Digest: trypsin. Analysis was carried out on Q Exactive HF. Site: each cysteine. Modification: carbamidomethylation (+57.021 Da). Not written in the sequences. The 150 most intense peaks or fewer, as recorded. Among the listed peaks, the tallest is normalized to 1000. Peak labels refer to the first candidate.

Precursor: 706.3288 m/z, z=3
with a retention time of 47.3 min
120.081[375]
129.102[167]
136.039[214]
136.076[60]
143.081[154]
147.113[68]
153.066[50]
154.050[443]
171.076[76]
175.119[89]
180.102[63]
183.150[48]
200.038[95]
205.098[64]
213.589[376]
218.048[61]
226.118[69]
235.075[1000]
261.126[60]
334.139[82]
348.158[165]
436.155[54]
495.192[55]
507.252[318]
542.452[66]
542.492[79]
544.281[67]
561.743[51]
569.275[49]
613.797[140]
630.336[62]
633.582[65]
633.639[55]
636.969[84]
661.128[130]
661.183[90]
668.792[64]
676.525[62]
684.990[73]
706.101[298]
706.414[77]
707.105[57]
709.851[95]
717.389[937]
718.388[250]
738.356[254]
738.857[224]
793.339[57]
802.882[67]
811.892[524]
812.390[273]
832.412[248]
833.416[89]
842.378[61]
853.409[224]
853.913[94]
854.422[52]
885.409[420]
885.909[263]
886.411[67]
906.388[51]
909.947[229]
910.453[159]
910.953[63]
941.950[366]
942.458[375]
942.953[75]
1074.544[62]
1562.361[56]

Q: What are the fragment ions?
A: y1 +R = 175.12; y5 = 507.25; y7 +PL = 717.39; y8 +D = 832.41; y10 +NK = 1074.54; y13^2 +SQE = 709.85; y14^2 +G = 738.36; y15^2 +F = 811.89; y16^2 +M(+15.99) = 885.41; y17^2 +I = 941.95; b2 +SM(+15.99) = 235.08; b3 +I = 348.16; b4 +M(+15.99) = 495.19; y15-H2O^2 = 802.88; y16-CH4SO^2 = 853.41; y17-CH4SO^2 = 909.95; b2-CH4SO = 171.08; p-CH4SO^3 = 684.99; internal FG = 205.10; internal M(+15.99)I = 261.13; immonium F = 120.08; y7 M+1 = 718.39; y14^2 M+1 = 738.86; y15^2 M+1 = 812.39; y8 M+1 = 833.42; y16-CH4SO^2 M+1 = 853.91; y16^2 M+1 = 885.91; y16^2 M+2 = 886.41; y17-CH4SO^2 M+1 = 910.45; y17-CH4SO^2 M+2 = 910.95; y17^2 M+1 = 942.46; y17^2 M+2 = 942.95

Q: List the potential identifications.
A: SM(+15.99)IM(+15.99)FGSQENKDPLSASSR
Match confidence: 0.99
Also possible: none found